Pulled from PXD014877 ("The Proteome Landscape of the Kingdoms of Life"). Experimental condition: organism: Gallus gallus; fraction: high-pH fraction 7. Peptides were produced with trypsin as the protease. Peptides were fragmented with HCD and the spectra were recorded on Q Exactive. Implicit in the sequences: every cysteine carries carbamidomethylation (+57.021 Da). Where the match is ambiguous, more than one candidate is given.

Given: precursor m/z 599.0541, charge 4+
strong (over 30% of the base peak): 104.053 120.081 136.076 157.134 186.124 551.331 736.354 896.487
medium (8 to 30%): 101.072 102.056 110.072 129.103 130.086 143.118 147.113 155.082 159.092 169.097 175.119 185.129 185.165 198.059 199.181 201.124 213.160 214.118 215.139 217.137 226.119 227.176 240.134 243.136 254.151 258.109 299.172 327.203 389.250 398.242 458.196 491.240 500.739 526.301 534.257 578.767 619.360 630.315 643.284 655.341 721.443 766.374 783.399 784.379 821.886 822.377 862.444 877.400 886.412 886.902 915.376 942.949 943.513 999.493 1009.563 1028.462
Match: MM[Oxidation]NTHLGNIQEVILQEHLEK (leaning, 65%); alternatively M[Oxidation]MNTHLGNIQEVILQEHLEK (doubtful, 35%)
The doubt is over which residue is modified.
Source protein: TBC1 domain family member 5 (TBC1D5, A0A8V0X5W4)
Residues: 642-661
Matched peaks (top candidate): immonium Q 101.072, immonium E 102.056, immonium M 104.053, immonium H 110.072, y1-H2O 129.103, y1-NH3 130.086, y1 147.113, int LGNI 398.242, b8²⁺ 458.196, y4 526.301, b10²⁺ 578.767, b11²⁺ 643.284, y5 655.341, y6-NH3 766.374, y6 783.399, y7 896.487, b8 915.376, y8 1009.563, b9 1028.462